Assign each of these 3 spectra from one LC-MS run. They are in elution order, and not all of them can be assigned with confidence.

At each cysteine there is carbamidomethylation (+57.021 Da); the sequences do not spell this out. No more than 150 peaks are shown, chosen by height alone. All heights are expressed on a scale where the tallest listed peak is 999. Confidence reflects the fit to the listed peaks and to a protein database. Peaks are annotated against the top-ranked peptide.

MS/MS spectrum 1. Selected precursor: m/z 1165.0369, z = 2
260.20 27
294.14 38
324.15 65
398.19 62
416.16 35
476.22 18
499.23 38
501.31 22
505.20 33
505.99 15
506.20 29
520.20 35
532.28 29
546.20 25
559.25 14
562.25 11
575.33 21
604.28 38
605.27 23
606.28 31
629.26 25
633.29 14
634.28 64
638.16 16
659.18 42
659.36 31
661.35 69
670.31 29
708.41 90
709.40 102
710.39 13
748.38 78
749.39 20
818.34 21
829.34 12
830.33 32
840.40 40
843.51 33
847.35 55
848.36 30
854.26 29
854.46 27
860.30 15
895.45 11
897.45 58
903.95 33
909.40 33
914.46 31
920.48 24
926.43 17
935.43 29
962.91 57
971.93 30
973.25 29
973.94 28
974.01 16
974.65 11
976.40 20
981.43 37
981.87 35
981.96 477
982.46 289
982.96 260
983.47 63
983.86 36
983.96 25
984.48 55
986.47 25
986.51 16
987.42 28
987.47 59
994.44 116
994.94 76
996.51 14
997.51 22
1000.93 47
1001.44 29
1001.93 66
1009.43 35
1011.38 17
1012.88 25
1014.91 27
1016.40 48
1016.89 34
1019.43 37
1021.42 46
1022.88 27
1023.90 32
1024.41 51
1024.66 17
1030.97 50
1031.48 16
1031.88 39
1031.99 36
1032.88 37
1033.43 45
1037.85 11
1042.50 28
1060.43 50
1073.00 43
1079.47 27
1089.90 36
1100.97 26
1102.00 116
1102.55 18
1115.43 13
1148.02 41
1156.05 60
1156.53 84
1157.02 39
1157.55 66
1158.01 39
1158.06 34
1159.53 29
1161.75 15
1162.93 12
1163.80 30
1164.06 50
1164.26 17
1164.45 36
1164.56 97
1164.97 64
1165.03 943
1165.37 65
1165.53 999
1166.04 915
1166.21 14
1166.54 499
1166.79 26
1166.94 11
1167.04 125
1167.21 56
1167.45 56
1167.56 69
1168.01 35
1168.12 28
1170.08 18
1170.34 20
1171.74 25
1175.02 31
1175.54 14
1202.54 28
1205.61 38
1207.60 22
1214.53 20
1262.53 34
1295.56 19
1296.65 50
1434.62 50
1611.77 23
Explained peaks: y2 260.20; b6 505.20; b7 604.28; y6 661.35; y7 748.38; b9-H2O 829.34; b9-NH3 830.33; b9 847.35; y8 895.45; y17-H2O^2 903.95; b10 976.40; y18^2 986.47; y9 996.51; b11-NH3 1016.40; b11 1033.43; p-H2O^2 1156.05; p-NH3^2 1156.53; p^2 1165.03; p^2 isotope 1165.53; p^2 2nd isotope 1166.04; p^2 3rd isotope 1166.54; b13 1262.53; y12 1296.65; b15 1434.62; y15 1611.77
Top candidate: GAGGDFVNEEGTQATFSSENALK
Confidence: 0.99
Elemental formula: C98H149N27O39
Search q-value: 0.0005
Protein: Extracellular solute-binding protein family 1 (Cthe_1020, A3DE73)
Protein's organism: Acetivibrio thermocellus
Neutral mass: 2328.059 Da
Cleavage: one end was not made by the enzyme
Residues the ladder does not order: G1-D5, T12-Q13, S18-A21, L22-K23

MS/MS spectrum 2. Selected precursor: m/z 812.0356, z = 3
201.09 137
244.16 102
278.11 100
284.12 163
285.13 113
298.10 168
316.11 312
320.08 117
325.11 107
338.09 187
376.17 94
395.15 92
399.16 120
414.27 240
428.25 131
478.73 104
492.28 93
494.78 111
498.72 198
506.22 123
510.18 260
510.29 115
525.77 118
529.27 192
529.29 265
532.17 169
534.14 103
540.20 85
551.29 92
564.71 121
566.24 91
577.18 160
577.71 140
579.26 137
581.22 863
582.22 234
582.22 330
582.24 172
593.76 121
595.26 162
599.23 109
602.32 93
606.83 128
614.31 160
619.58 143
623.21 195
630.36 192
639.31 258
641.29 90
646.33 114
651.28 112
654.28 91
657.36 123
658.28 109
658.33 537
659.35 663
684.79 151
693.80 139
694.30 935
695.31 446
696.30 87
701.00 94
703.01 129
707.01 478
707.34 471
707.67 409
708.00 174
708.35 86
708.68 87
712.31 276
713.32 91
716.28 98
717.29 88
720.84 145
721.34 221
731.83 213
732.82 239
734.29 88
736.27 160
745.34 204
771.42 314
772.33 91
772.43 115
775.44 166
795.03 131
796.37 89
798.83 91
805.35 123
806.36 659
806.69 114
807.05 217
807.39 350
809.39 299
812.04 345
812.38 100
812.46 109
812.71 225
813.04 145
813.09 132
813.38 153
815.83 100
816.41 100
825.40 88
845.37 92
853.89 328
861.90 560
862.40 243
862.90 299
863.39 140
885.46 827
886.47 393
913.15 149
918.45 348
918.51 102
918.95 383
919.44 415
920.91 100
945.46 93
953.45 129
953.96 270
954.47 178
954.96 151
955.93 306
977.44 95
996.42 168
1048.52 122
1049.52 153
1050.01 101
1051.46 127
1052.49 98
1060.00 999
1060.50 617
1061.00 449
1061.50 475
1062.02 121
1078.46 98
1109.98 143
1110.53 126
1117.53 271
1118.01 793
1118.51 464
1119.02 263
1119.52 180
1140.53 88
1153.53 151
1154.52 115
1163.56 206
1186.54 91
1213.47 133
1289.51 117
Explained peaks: none made
Top candidate: unidentified
Neutral mass: 2433.085 Da

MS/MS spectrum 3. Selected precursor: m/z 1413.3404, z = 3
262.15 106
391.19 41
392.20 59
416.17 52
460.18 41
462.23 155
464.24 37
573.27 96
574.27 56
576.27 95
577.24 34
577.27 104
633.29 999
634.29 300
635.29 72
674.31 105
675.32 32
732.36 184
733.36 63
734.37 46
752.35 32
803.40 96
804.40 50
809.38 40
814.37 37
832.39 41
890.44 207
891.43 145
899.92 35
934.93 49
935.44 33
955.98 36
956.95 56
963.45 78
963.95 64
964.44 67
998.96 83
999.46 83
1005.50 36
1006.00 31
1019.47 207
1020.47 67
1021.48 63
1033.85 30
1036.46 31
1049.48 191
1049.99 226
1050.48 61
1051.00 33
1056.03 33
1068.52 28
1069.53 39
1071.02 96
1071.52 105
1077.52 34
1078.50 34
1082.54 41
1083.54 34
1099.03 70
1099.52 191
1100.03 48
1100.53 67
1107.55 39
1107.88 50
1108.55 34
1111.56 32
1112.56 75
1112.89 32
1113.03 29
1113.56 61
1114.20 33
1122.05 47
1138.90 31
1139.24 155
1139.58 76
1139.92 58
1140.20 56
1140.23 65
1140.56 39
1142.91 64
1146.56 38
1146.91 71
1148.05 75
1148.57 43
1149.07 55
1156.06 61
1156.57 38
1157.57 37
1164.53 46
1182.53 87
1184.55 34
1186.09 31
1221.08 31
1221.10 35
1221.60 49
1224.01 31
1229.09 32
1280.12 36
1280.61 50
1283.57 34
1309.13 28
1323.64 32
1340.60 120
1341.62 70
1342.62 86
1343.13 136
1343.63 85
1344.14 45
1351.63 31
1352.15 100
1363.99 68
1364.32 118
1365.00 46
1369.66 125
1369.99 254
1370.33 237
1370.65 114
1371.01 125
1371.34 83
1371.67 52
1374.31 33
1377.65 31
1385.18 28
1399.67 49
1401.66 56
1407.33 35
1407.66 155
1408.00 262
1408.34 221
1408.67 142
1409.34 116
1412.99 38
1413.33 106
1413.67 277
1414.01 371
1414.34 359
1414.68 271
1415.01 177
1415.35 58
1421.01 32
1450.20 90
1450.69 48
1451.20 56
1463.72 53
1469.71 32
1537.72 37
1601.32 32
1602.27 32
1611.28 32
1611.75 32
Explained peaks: y15^2 955.98; y17-H2O^2 1068.52; y17^2 1077.52; b22-H2O^2 1342.62; b22-H2O^2 isotope 1343.13; b22-H2O^2 2nd isotope 1343.63; b22-H2O^2 3rd isotope 1344.14; b22^2 1351.63; p-H2O^3 1407.33; y11 1407.66; y11 isotope 1408.67; p^3 1413.33; p^3 isotope 1413.67; p^3 2nd isotope 1414.01; p^3 3rd isotope 1414.34
Top candidate: EIQDLFASM(+15.99)YYFINIGYQDFVKELLFEWTANVYK and an aluminium ion in place of three protons (+23.958 Da), position not fixed by the fragments
Confidence: 0.40
Other candidates: YVDWAHSRGYQVWALLSNDFTDSEMTSKFLNNTDAR (0.05)
Neutral mass: 4236.999 Da

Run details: The sample was sourced from Acetivibrio thermocellus DSM 2360. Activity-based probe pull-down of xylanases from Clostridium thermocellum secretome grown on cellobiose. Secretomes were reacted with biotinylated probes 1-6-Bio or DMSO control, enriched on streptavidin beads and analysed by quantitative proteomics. The sample: strain: DSM 2360; material: secretome; medium: MTC medium with cellobiose. Protease used: trypsin. Run on timsTOF HT.